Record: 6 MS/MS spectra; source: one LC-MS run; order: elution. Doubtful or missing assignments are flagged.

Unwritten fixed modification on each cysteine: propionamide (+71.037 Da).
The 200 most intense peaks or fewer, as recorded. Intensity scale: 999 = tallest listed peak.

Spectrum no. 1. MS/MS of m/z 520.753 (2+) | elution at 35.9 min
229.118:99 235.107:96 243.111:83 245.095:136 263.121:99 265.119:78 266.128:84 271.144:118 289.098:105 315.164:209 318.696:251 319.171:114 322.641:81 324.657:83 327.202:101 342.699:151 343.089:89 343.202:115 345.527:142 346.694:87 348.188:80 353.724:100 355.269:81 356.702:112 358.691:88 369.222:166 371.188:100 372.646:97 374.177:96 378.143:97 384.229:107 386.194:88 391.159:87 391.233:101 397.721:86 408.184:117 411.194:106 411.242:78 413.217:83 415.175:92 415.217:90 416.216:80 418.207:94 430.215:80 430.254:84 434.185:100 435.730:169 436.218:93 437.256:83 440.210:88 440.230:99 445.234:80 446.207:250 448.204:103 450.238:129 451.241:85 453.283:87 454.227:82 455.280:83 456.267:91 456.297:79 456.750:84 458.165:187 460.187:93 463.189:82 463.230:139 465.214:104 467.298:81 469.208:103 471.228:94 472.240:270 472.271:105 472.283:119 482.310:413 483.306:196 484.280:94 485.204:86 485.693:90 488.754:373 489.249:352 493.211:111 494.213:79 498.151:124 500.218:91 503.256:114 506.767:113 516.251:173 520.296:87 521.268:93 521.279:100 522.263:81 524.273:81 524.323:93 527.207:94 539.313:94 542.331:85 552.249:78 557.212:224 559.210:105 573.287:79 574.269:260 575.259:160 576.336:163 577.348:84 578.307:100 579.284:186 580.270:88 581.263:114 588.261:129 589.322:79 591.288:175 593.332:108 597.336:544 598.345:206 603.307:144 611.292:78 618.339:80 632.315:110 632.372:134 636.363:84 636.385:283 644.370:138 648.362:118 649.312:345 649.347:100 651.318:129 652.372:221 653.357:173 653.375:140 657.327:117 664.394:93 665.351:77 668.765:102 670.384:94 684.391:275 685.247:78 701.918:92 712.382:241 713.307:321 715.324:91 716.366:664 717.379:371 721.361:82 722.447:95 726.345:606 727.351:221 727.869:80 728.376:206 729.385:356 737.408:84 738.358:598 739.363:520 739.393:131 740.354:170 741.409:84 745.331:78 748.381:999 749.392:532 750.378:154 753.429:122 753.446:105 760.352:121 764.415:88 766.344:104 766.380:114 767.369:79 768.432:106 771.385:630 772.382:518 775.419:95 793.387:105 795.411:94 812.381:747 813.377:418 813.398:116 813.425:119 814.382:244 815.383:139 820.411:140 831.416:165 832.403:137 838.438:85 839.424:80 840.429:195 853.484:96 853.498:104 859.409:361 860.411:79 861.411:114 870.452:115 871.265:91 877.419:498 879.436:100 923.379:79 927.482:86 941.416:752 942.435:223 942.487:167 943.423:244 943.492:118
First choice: VEVRPM[Oxidation]MY
Confidence: about even, 40%
Runners-up: VEVRPMM[Oxidation]Y, about even, 40%; VEVRP[Oxidation]MMY, less likely, 10%
Fragment assignments under the best match: 748.381 is y6-CH4SO; 941.416 is y7; 812.381 is y6; 877.419 is y7-CH4SO; 813.377 is y6 M+1; 859.409 is b7; 649.312 is y5-CH4SO; 713.307 is y5; 814.382 is y6 M+2; 557.212 is y4; 728.376 is b6; 831.416 is a7; 815.383 is y6 M+3; 493.211 is y4-CH4SO; 229.118 is b2; 484.280 is b4; 795.411 is b7-CH4SO; 430.215 is b7++; 860.411 is b7 M+1

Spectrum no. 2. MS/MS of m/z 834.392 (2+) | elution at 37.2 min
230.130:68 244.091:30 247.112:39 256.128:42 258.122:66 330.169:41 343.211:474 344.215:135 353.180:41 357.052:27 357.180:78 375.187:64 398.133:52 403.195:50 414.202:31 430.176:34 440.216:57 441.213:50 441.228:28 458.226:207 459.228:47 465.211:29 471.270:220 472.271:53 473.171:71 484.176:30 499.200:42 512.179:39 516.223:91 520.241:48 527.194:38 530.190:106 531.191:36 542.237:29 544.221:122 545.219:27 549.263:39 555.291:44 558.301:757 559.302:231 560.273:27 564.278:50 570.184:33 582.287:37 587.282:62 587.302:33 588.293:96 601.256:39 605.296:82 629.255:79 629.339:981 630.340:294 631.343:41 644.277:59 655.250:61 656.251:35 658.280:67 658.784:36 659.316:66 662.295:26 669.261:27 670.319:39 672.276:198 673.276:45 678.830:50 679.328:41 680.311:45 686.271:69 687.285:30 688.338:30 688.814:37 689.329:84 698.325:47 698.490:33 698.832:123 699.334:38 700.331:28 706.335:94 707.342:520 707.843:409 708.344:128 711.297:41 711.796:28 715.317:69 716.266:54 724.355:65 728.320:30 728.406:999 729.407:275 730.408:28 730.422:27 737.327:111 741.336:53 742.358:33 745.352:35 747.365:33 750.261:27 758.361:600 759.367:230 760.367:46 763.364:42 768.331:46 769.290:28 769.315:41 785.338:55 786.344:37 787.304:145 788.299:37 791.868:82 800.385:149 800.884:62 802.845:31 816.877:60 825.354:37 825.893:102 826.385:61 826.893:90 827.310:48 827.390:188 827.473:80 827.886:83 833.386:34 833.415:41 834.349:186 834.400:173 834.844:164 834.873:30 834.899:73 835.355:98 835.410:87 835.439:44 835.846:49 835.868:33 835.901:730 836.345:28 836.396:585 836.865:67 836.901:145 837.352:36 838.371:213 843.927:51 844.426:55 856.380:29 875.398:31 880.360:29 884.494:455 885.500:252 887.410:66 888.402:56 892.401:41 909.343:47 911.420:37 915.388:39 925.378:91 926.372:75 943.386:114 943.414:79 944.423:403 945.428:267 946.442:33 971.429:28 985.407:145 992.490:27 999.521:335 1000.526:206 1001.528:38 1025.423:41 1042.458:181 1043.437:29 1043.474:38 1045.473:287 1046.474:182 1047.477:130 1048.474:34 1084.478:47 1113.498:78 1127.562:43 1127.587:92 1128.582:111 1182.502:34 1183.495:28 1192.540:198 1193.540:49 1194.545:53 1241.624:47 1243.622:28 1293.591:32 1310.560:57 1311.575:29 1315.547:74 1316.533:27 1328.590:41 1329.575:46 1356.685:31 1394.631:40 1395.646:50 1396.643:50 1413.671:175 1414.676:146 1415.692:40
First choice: SSVTTFTGEPNTCPR
Confidence: almost certain, 99%
Fragment assignments: 758.361 is y6; 944.423 is y8; 1045.473 is y9; 945.428 is y8 M+1; 759.367 is y6 M+1; 458.226 is b5-H2O; 1192.540 is y10; 1046.474 is y9 M+1; 1047.477 is y9 M+2; 706.335 is b7-H2O; 605.296 is b6-H2O; 357.180 is b4-H2O; 887.410 is y7; 724.355 is b7; 375.187 is b4; 644.277 is y5-NH3; 741.336 is y6-NH3; 1194.545 is y10 M+2; 1396.643 is y12 M+2; 1395.646 is y12 M+1; 1193.540 is y10 M+1; 459.228 is b5-H2O M+1; 760.367 is y6 M+2; 763.364 is b8-H2O; 256.128 is b3-H2O; 892.401 is b9-H2O; 1394.631 is y12; 688.814 is y12-H2O++; 1048.474 is y9 M+3; 1293.591 is y11

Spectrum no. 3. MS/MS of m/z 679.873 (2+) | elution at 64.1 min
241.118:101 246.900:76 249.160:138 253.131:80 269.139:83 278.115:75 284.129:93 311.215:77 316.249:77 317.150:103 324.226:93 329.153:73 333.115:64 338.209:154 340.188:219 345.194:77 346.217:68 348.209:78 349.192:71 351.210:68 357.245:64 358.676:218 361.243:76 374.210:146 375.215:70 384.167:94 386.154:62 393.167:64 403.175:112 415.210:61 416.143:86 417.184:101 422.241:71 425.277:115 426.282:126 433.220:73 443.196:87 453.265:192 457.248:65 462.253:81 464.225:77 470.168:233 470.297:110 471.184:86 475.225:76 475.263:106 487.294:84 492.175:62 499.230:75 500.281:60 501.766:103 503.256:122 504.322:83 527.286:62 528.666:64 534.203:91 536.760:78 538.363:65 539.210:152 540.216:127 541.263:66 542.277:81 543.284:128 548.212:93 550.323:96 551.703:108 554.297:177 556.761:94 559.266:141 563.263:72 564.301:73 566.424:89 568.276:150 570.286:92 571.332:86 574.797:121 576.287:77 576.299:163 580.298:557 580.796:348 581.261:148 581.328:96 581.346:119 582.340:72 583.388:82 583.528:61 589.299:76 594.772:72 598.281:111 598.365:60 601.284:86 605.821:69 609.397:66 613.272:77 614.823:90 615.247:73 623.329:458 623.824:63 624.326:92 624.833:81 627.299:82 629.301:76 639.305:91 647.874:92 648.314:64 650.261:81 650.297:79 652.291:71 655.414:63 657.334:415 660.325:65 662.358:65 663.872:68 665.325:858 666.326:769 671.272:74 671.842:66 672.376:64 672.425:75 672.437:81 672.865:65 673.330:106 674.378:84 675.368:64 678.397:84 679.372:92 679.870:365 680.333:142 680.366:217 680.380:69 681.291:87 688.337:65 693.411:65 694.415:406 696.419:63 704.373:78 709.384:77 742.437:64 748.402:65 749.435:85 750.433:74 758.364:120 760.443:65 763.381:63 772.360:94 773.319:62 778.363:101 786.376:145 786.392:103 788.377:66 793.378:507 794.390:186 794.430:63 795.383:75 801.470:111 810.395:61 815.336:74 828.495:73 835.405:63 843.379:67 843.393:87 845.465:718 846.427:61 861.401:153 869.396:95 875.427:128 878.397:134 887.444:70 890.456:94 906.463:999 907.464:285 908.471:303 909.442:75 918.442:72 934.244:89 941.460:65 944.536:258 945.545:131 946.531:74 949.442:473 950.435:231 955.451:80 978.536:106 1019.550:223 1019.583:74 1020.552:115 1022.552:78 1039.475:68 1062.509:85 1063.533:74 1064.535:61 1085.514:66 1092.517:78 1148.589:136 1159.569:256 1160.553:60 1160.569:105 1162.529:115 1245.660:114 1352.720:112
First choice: LPELLQPYTER
Confidence: almost certain, 99%
Fragment assignments: 906.463 is y7; 665.325 is y5; 793.378 is y6; 623.329 is y10++; 694.415 is b6; 679.870 is prec++; 908.471 is y7 M+2; 907.464 is y7 M+1; 1019.550 is y8; 340.188 is b3; 680.366 is prec++ M+1; 453.265 is b4; 568.276 is y4; 1148.589 is y9; 574.797 is y9++; 425.277 is a4; 1020.552 is y8 M+1; 1245.660 is y10; 501.766 is y8-NH3++; 581.328 is int PELLQ; 614.823 is y10-NH3++

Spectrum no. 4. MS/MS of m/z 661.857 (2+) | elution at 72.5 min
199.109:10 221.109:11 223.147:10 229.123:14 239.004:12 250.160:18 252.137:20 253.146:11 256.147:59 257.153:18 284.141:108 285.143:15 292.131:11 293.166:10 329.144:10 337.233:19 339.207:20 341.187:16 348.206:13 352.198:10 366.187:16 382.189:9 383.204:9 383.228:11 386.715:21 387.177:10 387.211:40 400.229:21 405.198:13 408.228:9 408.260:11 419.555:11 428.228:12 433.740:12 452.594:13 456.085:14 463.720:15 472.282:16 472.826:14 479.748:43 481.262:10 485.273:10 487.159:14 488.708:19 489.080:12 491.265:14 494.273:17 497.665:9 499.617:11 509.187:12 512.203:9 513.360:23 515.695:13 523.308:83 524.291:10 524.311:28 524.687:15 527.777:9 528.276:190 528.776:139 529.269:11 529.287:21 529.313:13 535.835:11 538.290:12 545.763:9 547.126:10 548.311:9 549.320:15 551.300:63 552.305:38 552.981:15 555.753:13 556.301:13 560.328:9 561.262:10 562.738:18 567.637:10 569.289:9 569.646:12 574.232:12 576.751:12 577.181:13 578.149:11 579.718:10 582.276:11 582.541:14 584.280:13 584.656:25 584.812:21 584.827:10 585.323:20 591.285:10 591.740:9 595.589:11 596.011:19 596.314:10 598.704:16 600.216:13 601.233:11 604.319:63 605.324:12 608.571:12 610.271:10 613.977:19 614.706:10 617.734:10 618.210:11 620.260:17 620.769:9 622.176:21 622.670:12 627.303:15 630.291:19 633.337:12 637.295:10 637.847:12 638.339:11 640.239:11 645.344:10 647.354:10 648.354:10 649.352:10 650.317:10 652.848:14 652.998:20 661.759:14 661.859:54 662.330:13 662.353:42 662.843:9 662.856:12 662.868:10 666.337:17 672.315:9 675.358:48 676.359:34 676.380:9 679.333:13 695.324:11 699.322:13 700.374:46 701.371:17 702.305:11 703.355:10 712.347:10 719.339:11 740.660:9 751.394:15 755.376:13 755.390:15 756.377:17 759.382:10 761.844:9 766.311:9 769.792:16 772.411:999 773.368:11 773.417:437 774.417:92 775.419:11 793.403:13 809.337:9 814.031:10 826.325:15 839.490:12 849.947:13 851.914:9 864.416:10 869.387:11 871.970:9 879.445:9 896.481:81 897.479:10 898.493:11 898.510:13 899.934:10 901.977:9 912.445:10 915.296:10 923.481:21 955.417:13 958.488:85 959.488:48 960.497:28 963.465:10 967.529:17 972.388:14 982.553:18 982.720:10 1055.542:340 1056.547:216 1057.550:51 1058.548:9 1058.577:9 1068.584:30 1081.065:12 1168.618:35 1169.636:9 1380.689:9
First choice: GPLPWPAGFQPR
Confidence: almost certain, 99%
Fragment assignments: 772.411 is y7; 773.417 is y7 M+1; 1055.542 is y9; 1056.547 is y9 M+1; 528.276 is y9++; 528.776 is y9++ M+1; 284.141 is int PW; 774.417 is y7 M+2; 958.488 is y8; 604.319 is y5; 551.300 is b5; 1057.550 is y9 M+2; 675.358 is y6; 959.488 is y8 M+1; 479.748 is y8++; 552.305 is b5 M+1; 1168.618 is y10; 676.359 is y6 M+1; 960.497 is y8 M+2; 400.229 is y3; 584.812 is y10++; 923.481 is b9; 386.715 is y7++; 529.287 is y4-H2O; 250.160 is b3-H2O; 494.273 is int PLPW; 285.143 is int PW M+1; 755.390 is y7-NH3; 652.848 is prec-H2O++; 633.337 is y11++; 605.324 is y5 M+1; 775.419 is y7 M+3; 648.354 is b6; 383.204 is y3-NH3; 1058.548 is y9 M+3

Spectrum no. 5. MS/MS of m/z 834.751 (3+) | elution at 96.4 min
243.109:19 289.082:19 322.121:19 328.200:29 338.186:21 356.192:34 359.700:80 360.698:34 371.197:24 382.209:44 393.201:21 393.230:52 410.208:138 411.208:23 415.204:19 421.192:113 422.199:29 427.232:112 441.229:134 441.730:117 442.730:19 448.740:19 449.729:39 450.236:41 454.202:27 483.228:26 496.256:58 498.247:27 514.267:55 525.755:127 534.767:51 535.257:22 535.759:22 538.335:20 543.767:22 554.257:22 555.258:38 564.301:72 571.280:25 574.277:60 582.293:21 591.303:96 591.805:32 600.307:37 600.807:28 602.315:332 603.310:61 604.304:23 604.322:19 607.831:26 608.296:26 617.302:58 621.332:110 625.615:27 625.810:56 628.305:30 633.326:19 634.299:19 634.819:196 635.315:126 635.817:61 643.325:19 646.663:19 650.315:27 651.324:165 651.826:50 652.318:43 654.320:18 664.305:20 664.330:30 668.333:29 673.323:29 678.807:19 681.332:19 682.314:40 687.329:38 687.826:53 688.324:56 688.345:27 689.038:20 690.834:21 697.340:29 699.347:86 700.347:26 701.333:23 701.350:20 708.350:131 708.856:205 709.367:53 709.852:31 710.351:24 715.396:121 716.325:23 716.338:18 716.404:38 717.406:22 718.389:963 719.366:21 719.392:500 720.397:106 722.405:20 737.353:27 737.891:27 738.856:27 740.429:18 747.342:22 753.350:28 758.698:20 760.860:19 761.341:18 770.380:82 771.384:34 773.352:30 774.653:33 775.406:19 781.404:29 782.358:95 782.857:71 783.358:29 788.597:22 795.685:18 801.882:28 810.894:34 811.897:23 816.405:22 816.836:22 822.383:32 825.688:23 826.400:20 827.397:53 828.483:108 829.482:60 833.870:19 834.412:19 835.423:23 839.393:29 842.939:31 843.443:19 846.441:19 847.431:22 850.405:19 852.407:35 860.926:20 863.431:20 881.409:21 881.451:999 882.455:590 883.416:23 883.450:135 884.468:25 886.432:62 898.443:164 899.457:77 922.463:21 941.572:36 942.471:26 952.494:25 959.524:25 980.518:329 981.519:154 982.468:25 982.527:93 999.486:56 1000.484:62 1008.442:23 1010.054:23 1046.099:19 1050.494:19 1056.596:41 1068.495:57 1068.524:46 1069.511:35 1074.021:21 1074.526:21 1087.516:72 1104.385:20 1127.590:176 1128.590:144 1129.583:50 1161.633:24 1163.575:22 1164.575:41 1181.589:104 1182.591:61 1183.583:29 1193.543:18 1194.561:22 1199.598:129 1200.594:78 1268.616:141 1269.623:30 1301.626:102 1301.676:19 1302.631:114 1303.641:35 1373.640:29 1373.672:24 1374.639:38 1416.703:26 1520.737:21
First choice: no confident match

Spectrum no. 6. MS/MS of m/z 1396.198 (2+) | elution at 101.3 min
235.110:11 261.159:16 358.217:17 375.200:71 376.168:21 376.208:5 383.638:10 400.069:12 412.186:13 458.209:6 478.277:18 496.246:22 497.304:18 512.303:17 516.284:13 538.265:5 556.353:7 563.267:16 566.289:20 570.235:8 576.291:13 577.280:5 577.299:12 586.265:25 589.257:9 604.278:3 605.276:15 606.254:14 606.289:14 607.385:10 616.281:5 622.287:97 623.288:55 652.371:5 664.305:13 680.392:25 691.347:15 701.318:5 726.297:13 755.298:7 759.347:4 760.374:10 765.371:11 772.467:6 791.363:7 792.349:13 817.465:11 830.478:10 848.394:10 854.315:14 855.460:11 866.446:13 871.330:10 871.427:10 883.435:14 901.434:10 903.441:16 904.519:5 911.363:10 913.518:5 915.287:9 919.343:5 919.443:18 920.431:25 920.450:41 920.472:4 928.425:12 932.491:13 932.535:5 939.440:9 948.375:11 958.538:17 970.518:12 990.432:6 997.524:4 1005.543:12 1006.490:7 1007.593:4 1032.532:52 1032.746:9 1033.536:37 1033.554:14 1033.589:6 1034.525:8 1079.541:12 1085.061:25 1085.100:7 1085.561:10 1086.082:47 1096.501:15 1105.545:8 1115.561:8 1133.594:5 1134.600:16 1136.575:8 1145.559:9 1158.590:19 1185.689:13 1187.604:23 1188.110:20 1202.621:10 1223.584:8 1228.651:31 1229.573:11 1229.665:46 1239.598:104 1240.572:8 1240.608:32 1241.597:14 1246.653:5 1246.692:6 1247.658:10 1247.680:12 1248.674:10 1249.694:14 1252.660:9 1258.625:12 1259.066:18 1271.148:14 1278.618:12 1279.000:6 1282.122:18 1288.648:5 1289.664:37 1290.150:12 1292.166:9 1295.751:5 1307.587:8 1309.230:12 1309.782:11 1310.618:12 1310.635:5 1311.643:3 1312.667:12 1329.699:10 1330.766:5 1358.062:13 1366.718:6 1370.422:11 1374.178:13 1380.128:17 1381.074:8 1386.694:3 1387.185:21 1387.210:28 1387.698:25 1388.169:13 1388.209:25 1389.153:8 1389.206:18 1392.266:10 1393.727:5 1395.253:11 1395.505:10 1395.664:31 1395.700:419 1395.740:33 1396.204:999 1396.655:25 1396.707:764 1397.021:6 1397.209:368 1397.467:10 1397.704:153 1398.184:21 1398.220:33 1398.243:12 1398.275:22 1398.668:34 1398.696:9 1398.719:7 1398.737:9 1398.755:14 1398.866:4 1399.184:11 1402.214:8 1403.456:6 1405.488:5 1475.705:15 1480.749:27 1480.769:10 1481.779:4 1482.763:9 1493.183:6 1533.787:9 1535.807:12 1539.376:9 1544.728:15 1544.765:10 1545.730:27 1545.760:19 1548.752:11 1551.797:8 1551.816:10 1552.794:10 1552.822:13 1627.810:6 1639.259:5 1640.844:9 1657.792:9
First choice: not identified

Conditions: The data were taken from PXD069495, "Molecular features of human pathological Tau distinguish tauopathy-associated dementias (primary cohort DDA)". The material is from Homo sapiens. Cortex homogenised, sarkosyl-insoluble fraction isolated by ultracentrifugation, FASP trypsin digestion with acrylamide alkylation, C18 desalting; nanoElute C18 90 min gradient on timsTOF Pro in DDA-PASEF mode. Recorded for this sample: material: cerebral cortex; clinical group: Alzheimer disease; extract: sarkosyl-insoluble fraction. The digestion used trypsin. For these measurements the instrument was timsTOF Pro.